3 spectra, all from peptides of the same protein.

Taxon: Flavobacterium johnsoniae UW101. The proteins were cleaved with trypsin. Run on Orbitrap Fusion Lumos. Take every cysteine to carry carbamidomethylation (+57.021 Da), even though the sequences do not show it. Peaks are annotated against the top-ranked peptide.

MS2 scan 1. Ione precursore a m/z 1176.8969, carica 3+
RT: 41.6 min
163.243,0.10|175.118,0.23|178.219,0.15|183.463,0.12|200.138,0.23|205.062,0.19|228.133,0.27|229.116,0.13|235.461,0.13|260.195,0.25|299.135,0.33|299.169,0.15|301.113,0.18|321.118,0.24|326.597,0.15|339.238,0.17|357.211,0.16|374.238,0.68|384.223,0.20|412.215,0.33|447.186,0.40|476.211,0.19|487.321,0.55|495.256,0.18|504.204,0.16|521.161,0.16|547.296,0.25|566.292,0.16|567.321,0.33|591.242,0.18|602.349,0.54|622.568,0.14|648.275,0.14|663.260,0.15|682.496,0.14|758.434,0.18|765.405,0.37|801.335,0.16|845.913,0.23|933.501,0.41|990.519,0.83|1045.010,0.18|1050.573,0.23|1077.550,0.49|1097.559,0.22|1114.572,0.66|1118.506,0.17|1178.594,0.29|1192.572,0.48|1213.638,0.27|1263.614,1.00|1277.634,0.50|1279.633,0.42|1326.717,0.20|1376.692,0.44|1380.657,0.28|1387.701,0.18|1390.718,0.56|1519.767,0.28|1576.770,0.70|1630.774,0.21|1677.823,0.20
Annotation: 200.138 internal-IN-CO, 205.062 internal-GM(ox), 228.133 internal-IN, 229.116 internal-DL, 260.195 y2, 301.113 internal-ENG, 339.238 b3, 357.211 y3-NH3, 374.238 y3, 447.186 internal-PAYD, 487.321 y4, 602.349 y5, 765.405 y6, 845.913 b15++, 933.501 y8, 990.519 y9, 1050.573 b10-CH4SO, 1077.550 y10, 1097.559 b10-NH3, 1114.572 b10, 1192.572 y11, 1213.638 b11-CH4SO, 1263.614 y12, 1277.634 b11, 1326.717 b12-CH4SO, 1376.692 y13, 1390.718 b12, 1519.767 b13
Top candidate: KPILM(ox)LTDADYIENGM(ox)SDLLADSGPAYDINIK
Confidence: very strong

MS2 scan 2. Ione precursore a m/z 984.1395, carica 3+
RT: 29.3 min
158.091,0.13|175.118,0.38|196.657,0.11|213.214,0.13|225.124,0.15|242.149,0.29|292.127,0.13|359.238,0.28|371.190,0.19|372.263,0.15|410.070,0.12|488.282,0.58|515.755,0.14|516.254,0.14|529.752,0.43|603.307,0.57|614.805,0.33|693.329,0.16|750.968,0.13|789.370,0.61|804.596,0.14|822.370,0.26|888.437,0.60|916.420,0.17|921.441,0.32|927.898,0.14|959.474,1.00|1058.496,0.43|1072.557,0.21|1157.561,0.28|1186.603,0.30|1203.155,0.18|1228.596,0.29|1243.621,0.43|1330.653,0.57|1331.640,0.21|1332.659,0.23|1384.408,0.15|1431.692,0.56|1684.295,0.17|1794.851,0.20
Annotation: 158.091 y1-NH3, 175.118 y1, 225.124 b2-NH3, 242.149 b2, 292.127 internal-YQ, 359.238 y3, 371.190 b3, 488.282 y4, 529.752 b9++, 603.307 y5, 614.805 b11++, 693.329 b6, 789.370 y7, 822.370 b7, 888.437 y8, 921.441 b8, 959.474 y9, 1058.496 b9, 1072.557 y10, 1157.561 b10, 1186.603 y11, 1228.596 b11, 1243.621 y12, 1330.653 y13, 1431.692 y14
Top candidate: LQEQGHEVHVAYQTSGNIAVADDEALR
Confidence: very strong

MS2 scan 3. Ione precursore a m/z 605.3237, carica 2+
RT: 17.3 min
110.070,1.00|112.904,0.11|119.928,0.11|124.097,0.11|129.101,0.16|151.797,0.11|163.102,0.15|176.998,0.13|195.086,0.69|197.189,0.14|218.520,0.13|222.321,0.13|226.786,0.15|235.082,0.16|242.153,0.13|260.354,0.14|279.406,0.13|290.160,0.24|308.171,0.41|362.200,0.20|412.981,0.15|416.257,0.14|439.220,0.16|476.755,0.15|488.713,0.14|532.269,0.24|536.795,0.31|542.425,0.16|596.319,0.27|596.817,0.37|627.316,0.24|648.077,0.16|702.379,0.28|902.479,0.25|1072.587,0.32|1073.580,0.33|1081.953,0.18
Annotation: 110.070 imm(H), 129.101 y1-H2O, 195.086 b2, 290.160 b3-H2O, 308.171 b3, 362.200 y3, 532.269 b9++, 536.795 y9++, 596.319 precursor-H2O++, 596.817 precursor-NH3++, 627.316 y5, 702.379 b6-H2O, 902.479 y7, 1072.587 y9
Top candidate: HGIFKHQSQK
Confidence: very strong

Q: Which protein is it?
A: Glucosamine-6-phosphate deaminase (Fjoh_2381, A5FHB8).

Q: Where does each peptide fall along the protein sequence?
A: KPILMLTDADYIENGMSDLLADSGPAYDINIK (297-328), LQEQGHEVHVAYQTSGNIAVADDEALR (384-410), HGIFKHQSQK (586-595).

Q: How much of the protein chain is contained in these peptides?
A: The peptides include 69 of the 642 residues of the protein (11%).